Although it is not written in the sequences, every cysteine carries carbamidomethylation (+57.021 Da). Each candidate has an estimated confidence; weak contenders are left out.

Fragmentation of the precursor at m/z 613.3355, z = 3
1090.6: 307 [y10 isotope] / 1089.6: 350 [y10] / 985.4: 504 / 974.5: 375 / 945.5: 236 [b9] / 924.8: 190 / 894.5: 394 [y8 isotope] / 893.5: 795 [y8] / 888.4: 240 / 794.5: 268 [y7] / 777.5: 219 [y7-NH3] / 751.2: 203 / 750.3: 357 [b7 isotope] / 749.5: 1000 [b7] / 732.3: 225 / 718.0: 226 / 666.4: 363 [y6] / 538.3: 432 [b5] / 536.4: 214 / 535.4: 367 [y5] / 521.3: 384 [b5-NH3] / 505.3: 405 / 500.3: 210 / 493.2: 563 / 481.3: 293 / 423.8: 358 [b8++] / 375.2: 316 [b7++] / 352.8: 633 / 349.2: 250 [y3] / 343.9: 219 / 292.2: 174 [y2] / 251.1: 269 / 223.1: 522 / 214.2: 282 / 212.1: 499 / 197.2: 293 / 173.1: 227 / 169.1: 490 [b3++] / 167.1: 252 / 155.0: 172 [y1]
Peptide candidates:
1. K[+8.0142]ISSNPNPVVQMSVGHK[+8.0142]: 99%
Modifications: a heavy SILAC label on K1 and a heavy SILAC label on K17 | Formula: C66[13C]12H132N20[15N]4O24S | Monoisotopic mass: 1836.9851 Da | Source protein: Extended synaptotagmin-2 (ESYT2, A0FGR8) | Order not fixed by the main ion series: K1-S3, S4-N5, P6-N7, S13-V14

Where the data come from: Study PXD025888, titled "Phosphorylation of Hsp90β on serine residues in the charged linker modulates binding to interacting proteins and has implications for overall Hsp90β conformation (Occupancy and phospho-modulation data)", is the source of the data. The sample analysed here came from Homo sapiens. Which instrument? Orbitrap Fusion. Fragment masses are of low resolution, good to about 0.5 m/z.